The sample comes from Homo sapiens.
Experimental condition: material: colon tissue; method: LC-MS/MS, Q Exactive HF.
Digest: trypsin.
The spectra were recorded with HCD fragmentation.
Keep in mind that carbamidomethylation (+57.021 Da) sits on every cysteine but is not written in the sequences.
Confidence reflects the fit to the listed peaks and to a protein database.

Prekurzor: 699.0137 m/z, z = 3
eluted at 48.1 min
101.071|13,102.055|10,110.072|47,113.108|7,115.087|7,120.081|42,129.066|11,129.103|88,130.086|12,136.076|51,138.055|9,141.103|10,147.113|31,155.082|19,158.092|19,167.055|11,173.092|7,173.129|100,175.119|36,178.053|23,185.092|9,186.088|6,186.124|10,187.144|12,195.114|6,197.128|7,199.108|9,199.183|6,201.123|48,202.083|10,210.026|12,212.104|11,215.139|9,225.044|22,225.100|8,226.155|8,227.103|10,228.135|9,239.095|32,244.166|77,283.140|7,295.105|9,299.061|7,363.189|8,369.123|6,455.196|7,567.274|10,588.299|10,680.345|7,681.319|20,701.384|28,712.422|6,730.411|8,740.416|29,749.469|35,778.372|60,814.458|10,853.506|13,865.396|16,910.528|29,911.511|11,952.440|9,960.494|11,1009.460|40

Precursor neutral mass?
A neutral mass of 2094.019 Da follows from (m/z − 1.00728) × 3.

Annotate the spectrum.
147.113	y1
363.189	y3
567.274	y5
681.319	y6
778.372	y7
865.396	y8
952.440	y9
1009.460	y10
201.123	b2
588.299	b6
701.384	b7
129.103	y1-H2O
130.086	y1-NH3
173.092	y3-H2O++
173.129	a2
102.055	imm(E)
120.081	imm(F)

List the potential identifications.
SLGKDSILSNAGSSPNGFSEK, 99%

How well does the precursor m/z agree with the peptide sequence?
The calculated m/z is 699.0149, so the error is -1.7 ppm.